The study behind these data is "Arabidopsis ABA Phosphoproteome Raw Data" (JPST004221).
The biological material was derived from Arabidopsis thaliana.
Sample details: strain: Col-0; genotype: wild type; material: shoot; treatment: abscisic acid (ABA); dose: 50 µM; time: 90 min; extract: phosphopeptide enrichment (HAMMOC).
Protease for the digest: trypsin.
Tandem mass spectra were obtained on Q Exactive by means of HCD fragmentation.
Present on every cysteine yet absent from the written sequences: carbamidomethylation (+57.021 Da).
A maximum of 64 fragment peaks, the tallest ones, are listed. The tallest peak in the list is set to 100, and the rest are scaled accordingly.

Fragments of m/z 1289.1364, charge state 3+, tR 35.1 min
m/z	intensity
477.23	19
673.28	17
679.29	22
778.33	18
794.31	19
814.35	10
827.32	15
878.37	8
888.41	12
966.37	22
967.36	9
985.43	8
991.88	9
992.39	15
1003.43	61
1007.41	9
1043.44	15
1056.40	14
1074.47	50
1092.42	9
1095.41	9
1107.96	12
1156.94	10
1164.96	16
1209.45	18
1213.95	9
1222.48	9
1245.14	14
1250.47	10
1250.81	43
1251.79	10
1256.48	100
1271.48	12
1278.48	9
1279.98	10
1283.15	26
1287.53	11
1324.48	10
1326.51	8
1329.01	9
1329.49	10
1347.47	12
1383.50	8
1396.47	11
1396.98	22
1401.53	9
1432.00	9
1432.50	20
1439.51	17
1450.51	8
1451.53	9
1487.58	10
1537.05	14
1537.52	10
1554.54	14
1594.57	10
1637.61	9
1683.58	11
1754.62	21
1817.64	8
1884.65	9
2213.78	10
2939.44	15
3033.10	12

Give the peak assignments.
477.23,y(4)
679.29,y(6)
794.31,y(7)
966.37,y(9)
1095.41,y(10)
1209.45,y(11)
1324.48,y(12)
1439.51,y(13)
1554.54,y(14)
1683.58,y(15)
1754.62,y(16)
1396.47,y(25)(2+)
1432.00,y(26)(2+)
673.28,b(5)
888.41,b(7)
1003.43,b(8)
1074.47,b(9)
827.32,b(14)(2+)
991.88,b(17)(2+)
1056.40,b(18)(2+)
1213.95,b(21)(2+)
1271.48,b(22)(2+)
1329.01,b(23)(2+)
1450.51,b(25)(2+)
1637.61,b(29)(2+)
1537.52,y(14)-NH3
1347.47,y(25)-H3PO4(2+)
985.43,b(8)-H2O
778.33,b(14)-H3PO4(2+)
878.37,b(16)-H3PO4(2+)
1007.41,b(18)-H3PO4(2+)
1164.96,b(21)-H3PO4(2+)
1222.48,b(22)-H3PO4(2+)
1279.98,b(23)-H3PO4(2+)
1401.53,b(25)-H3PO4(2+)
1487.58,b(27)-H3PO4(2+)
1256.48,p-H3PO4(3+)
1283.15,p-H2O(3+)
992.39,b(17)(2+)+i
1396.98,y(25)(2+)+i
1432.50,y(26)(2+)+i

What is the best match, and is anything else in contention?
REEEESKDAPAES[Phospho]DAEEEAEDDDNEGDDSDNESK
How sure: very strong
Competing matches: nothing close

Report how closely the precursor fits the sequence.
Theory gives m/z 1289.1368; the error is then -0.3 ppm.

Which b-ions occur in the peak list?
b5, b7, b8, b9, b14, b17, b18, b21, b22, b23, b25 and b29.

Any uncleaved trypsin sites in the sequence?
2, on the C-terminal side of R1 and K7.